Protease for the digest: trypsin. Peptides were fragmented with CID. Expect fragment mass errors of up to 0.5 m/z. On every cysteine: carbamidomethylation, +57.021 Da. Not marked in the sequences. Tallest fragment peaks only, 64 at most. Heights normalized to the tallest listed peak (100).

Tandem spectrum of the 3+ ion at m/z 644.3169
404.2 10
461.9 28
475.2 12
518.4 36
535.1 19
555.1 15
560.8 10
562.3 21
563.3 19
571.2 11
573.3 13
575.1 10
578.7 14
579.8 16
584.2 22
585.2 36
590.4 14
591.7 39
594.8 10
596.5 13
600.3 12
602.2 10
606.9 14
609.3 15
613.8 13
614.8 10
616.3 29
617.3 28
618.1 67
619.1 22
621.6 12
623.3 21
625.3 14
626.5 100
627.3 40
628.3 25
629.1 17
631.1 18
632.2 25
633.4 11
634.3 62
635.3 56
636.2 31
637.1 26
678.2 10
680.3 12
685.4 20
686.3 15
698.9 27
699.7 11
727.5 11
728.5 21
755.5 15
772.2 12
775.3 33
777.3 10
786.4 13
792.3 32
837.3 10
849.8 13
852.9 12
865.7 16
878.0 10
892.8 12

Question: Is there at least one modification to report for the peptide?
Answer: Yes, the peptide has oxidation on M9.

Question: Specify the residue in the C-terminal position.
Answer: Lysine (K)

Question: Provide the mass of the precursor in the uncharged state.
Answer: The calculation (m/z − 1.00728) × 3 returns 1929.929 Da.

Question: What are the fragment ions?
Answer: 404.2 (y4); 461.9 (y10 2+); 475.2 (y5); 518.4 (y11 2+); 535.1 (b4); 562.3 (y6); 578.7 (b9 2+); 591.7 (y12 2+); 634.3 (b5); 685.4 (b12 2+); 698.9 (y14 2+); 775.3 (y9); 792.3 (y15 2+); 892.8 (b17 2+)

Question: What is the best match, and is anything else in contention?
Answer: SNFWVDFLM[+15.9949]GGVSAAVSK
Probability: 0.99
Other candidates: none in contention